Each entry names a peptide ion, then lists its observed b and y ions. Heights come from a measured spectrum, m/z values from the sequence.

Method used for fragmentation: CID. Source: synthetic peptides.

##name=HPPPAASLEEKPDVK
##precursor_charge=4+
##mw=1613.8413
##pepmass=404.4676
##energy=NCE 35
| m/z (Th) | I | label |
| :-: | :-: | :-: |
| 147.113 | 2 | y1 |
| 215.116 | 36 | b4 2+ |
| 229.634 | 1 | y4 2+ |
| 235.119 | 18 | b2 |
| 246.181 | 36 | y2 |
| 250.634 | 12 | b5 2+ |
| 286.153 | 8 | b6 2+ |
| 319.847 | 3 | y8 3+ |
| 329.669 | 5 | b7 2+ |
| 332.172 | 30 | b3 |
| 348.857 | 22 | y9 3+ |
| 358.203 | 7 | y6 2+ |
| 372.536 | 25 | y10 3+ |
| 386.211 | 18 | b8 2+ |
| 396.215 | 11 | y11 3+ |
| 422.724 | 16 | y7 2+ |
| 428.566 | 1 | y12 3+ |
| 457.230 | 10 | b13 3+ |
| 458.261 | 2 | y4 |
| 460.917 | 24 | y13 3+ |
| 479.266 | 10 | y8 2+ |
| 493.268 | 5 | y14 3+ |
| 500.262 | 25 | b5 |
| 522.782 | 61 | y9 2+ |
| 558.301 | 100 | y10 2+ |
| 571.299 | 11 | b6 |
| 579.301 | 3 | b11 2+ |
| 593.819 | 28 | y11 2+ |
| 642.346 | 2 | y12 2+ |
| 658.331 | 5 | b7 |

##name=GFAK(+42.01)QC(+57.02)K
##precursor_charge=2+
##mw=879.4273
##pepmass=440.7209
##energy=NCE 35
| m/z (Th) | I | label |
| :-: | :-: | :-: |
| 147.113 | 6 | y1 |
| 205.097 | 39 | b2 |
| 276.134 | 21 | b3 |
| 303.157 | 2 | y4 2+ |
| 307.143 | 18 | y2 |
| 338.676 | 60 | y5 2+ |
| 412.210 | 10 | y6 2+ |
| 435.202 | 10 | y3 |
| 446.240 | 4 | b4 |
| 574.298 | 7 | b5 |
| 605.308 | 44 | y4 |
| 676.345 | 100 | y5 |
| 734.329 | 16 | b6 |

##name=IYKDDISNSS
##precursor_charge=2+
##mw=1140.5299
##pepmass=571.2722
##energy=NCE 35
| m/z (Th) | I | label |
| :-: | :-: | :-: |
| 193.082 | 10 | y2 |
| 277.155 | 29 | b2 |
| 307.125 | 6 | y3 |
| 394.157 | 31 | y4 |
| 405.250 | 6 | b3 |
| 475.235 | 8 | b8 2+ |
| 507.241 | 15 | y5 |
| 514.730 | 6 | y9 2+ |
| 518.751 | 75 | b9 2+ |
| 520.277 | 8 | b4 |
| 622.268 | 4 | y6 |
| 635.304 | 17 | b5 |
| 737.295 | 13 | y7 |
| 748.388 | 100 | b6 |
| 835.420 | 23 | b7 |
| 865.390 | 87 | y8 |
| 949.463 | 31 | b8 |
| 1028.453 | 13 | y9 |
| 1036.495 | 2 | b9 |

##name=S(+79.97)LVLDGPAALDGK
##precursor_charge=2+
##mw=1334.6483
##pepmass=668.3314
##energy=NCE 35
| m/z (Th) | I | label |
| :-: | :-: | :-: |
| 204.134 | 3 | y2 |
| 281.090 | 3 | b2 |
| 319.161 | 15 | y3 |
| 364.701 | 1 | y8 2+ |
| 380.158 | 88 | b3 |
| 422.214 | 1 | y9 2+ |
| 432.245 | 17 | y4 |
| 493.242 | 16 | b4 |
| 503.282 | 9 | y5 |
| 528.290 | 8 | y11 2+ |
| 574.320 | 62 | y6 |
| 584.832 | 4 | y12 2+ |
| 608.269 | 16 | b5 |
| 671.372 | 3 | y7 |
| 728.394 | 56 | y8 |
| 843.421 | 51 | y9 |
| 904.418 | 6 | b9 |
| 956.505 | 100 | y10 |
| 1017.502 | 5 | b10 |
| 1055.573 | 9 | y11 |
| 1132.529 | 10 | b11 |
| 1189.550 | 4 | b12 |

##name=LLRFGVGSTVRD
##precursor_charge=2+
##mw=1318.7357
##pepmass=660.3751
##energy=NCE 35
| m/z (Th) | I | label |
| :-: | :-: | :-: |
| 227.175 | 2 | b2 |
| 290.146 | 3 | y2 |
| 372.232 | 1 | b7 2+ |
| 383.277 | 13 | b3 |
| 389.214 | 3 | y3 |
| 466.272 | 1 | b9 2+ |
| 490.262 | 4 | y4 |
| 530.345 | 6 | b4 |
| 547.291 | 9 | y10 2+ |
| 577.294 | 5 | y5 |
| 587.366 | 6 | b5 |
| 593.856 | 100 | b11 2+ |
| 634.315 | 21 | y6 |
| 686.435 | 7 | b6 |
| 733.384 | 7 | y7 |
| 743.456 | 6 | b7 |
| 790.405 | 22 | y8 |
| 830.488 | 6 | b8 |
| 931.536 | 11 | b9 |
| 937.474 | 44 | y9 |
| 1030.604 | 15 | b10 |

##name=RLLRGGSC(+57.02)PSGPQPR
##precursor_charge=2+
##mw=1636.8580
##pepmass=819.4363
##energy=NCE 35
| m/z (Th) | I | label |
| :-: | :-: | :-: |
| 272.172 | 1 | y2 |
| 497.283 | 5 | y4 |
| 539.378 | 1 | b4 |
| 550.251 | 1 | y11 2+ |
| 554.305 | 4 | y5 |
| 653.421 | 2 | b6 |
| 683.854 | 3 | b13 2+ |
| 684.844 | 4 | y13 2+ |
| 732.380 | 10 | b14 2+ |
| 738.389 | 6 | y7 |
| 741.386 | 100 | y14 2+ |
| 1042.474 | 3 | y10 |
| 1099.495 | 12 | y11 |
| 1481.764 | 2 | y14 |

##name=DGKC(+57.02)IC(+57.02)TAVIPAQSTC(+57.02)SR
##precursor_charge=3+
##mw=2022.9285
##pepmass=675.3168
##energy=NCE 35
| m/z (Th) | I | label |
| :-: | :-: | :-: |
| 262.151 | 1 | y2 |
| 301.151 | 2 | b3 |
| 369.664 | 2 | y6 2+ |
| 422.182 | 3 | y3 |
| 453.694 | 63 | b8 2+ |
| 503.228 | 40 | b9 2+ |
| 510.251 | 17 | y9 2+ |
| 523.229 | 5 | y4 |
| 559.785 | 38 | y10 2+ |
| 574.265 | 5 | b5 |
| 595.303 | 2 | y11 2+ |
| 608.297 | 6 | b11 2+ |
| 610.261 | 12 | y5 |
| 643.815 | 7 | b12 2+ |
| 645.827 | 10 | y12 2+ |
| 707.844 | 4 | b13 2+ |
| 725.842 | 2 | y13 2+ |
| 734.296 | 3 | b6 |
| 738.320 | 8 | y6 |
| 751.361 | 5 | b14 2+ |
| 782.385 | 3 | y14 2+ |
| 801.884 | 5 | b15 2+ |
| 809.357 | 5 | y7 |
| 835.344 | 3 | b7 |
| 862.400 | 1 | y15 2+ |
| 881.900 | 4 | b16 2+ |
| 906.410 | 100 | y8 |
| 925.416 | 3 | b17 2+ |
| 926.447 | 2 | y16 2+ |
| 1005.449 | 22 | b9 |
| 1019.494 | 9 | y9 |
| 1118.562 | 29 | y10 |

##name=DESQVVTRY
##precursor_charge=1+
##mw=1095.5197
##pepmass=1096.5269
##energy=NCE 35
| m/z (Th) | I | label |
| :-: | :-: | :-: |
| 439.230 | 2 | y3 |
| 460.167 | 2 | b4 |
| 538.298 | 1 | y4 |
| 559.236 | 7 | b5 |
| 637.367 | 2 | y5 |
| 658.304 | 2 | b6 |
| 765.425 | 2 | y6 |
| 852.457 | 53 | y7 |
| 915.453 | 12 | b8 |
| 981.500 | 100 | y8 |